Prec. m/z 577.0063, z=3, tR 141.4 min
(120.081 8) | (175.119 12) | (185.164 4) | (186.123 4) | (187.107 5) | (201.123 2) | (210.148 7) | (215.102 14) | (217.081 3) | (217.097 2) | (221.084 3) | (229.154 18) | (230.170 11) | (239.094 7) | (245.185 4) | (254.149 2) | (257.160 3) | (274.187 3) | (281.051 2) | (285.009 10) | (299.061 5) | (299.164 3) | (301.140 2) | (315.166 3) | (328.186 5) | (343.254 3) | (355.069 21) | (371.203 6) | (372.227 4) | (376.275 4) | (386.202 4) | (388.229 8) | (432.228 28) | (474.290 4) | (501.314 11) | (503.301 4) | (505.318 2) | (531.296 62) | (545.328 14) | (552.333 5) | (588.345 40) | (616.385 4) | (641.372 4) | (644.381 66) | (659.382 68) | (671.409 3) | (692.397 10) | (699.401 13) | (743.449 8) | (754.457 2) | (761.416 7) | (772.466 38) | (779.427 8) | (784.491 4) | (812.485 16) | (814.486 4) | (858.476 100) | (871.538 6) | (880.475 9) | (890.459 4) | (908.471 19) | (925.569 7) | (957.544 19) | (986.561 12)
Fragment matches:
y1	175.119
y2	274.187
y3	388.229
y4	501.314
y5	588.345
y6	659.382
y7	772.466
y8	871.538
y9	986.561
b2	432.228
b3	531.296
b4	644.381
b5	743.449
b6	858.476
b7	957.544
y2-NH3	257.160
y3-NH3	371.203
y6-H2O	641.372
y7-H2O	754.457
a3	503.301
a4	616.385
internal-DV-CO	187.107
internal-SL	201.123
internal-DV	215.102
internal-SLN	315.166
internal-DVI	328.186
internal-ASLN	386.202
intact tag	230.170
Putative peptide: (+229.16)-SDVIVDVIASLNVR
Conf.: very high, 99%
Modifications: a TMT 6/10/11-plex tag on the N-terminus
Elemental formula: C73[13C]4H134N19[15N]O24
Matched intensity: 70%
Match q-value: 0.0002
Taxon: Drosophila melanogaster
Neutral mass: 1727.997 Da

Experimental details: This sample is of Drosophila melanogaster origin. Sample conditions: run type: fraction series; strain: w1118; material: thorax (skeletal muscle), male; mixed conditions: age 1 week and 8 weeks; fraction: 9. The proteins had been digested by trypsin. The spectra come from Orbitrap Fusion, and fragmentation was by HCD.